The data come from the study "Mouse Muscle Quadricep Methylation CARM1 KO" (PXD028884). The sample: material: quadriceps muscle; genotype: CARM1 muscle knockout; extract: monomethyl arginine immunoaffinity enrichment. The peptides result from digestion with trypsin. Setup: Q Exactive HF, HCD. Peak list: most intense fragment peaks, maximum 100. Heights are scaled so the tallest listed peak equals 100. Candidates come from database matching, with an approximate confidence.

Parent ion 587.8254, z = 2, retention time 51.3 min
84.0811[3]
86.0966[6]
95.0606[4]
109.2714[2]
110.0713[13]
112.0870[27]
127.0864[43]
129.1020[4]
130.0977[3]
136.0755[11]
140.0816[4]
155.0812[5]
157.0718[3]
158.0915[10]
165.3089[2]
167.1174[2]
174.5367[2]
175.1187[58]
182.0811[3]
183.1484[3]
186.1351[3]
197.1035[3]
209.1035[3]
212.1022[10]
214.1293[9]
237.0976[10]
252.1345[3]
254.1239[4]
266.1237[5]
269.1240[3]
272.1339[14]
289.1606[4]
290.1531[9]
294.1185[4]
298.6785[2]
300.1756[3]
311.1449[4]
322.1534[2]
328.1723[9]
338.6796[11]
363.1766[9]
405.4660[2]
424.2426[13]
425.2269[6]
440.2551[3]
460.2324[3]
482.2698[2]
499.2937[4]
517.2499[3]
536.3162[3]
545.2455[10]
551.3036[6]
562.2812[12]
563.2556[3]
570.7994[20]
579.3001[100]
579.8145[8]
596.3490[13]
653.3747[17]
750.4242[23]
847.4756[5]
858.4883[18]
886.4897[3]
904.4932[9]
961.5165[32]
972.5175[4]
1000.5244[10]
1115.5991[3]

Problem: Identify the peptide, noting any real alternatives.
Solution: (cam)-RGGPPGPPINR
Est. probability: 90%

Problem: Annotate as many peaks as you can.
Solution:
| m/z | ion |
|---|---|
| 175.1187 | y1 |
| 289.1606 | y2 |
| 499.2937 | y4 |
| 596.3490 | y5 |
| 298.6785 | y5++ |
| 653.3747 | y6 |
| 750.4242 | y7 |
| 847.4756 | y8 |
| 424.2426 | y8++ |
| 904.4932 | y9 |
| 961.5165 | y10 |
| 214.1293 | b1 |
| 328.1723 | b3 |
| 425.2269 | b4 |
| 579.3001 | b6 |
| 290.1531 | b6++ |
| 338.6796 | b7++ |
| 886.4897 | b9 |
| 1000.5244 | b10 |
| 158.0915 | y1-NH3 |
| 272.1339 | y2-NH3 |
| 482.2698 | y4-NH3 |
| 254.1239 | b2-NH3 |
| 311.1449 | b3-NH3 |
| 186.1351 | a1 |
| 300.1756 | a3 |
| 551.3036 | a6 |
| 858.4883 | a9 |
| 127.0864 | internal GP-CO |
| 155.0812 | internal GP |
| 212.1022 | internal GGP |
| 252.1345 | internal GPP |
| 86.0966 | Imm-L/I |
| 112.0870 | Imm-R-NH3 |